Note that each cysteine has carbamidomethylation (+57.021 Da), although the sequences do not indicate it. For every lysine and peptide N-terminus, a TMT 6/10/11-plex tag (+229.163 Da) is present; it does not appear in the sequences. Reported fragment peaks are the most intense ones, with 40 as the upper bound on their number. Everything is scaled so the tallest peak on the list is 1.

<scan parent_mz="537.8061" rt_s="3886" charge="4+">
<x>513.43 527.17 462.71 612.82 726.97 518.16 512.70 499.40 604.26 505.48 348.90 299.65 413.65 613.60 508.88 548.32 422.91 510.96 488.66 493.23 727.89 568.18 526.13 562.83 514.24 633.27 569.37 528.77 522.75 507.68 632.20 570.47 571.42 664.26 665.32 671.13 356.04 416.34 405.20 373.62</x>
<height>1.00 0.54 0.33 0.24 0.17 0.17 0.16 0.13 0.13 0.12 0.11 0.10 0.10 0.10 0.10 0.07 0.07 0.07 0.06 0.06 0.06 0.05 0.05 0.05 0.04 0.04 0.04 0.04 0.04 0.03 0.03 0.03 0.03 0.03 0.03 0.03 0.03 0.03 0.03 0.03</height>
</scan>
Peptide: ERT[Phospho]LDEAPKPPK
Certainty: high, 99%
Monoisotopic mass: 2147.1960 Da | Mass error: -0.3 ppm | Cleavages seen: 3 of 11 | Protein: Misshapen-like kinase 1 (Mink1, Q9JM52) | Position in protein: 783-794 | Protein's organism: Mus musculus | Neutral mass: 2147.195 Da
Peak annotations:
* 513.43 = parent-H3PO4^4
* 527.17 = b6^2 or b9^3
* 462.71 = b5^2
* 612.82 = y7^2
* 726.97 = y9^2
* 518.16 = b6-H2O^2
* 348.90 = b3^2
* 299.65 = b3-H3PO4^2
* 413.65 = b5-H3PO4^2
* 548.32 = y6^2

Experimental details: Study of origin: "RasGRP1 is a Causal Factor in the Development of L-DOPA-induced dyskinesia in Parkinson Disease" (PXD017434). Sample: Mus musculus. Conditions of this sample: material: striatum; treatment: L-DOPA; extract: phosphopeptide enrichment (Fe-NTA). The proteins had been digested by trypsin. Mass spectrometer Orbitrap Fusion, fragmentation CID. Fragments were measured at unit resolution, so match them within 0.5 m/z.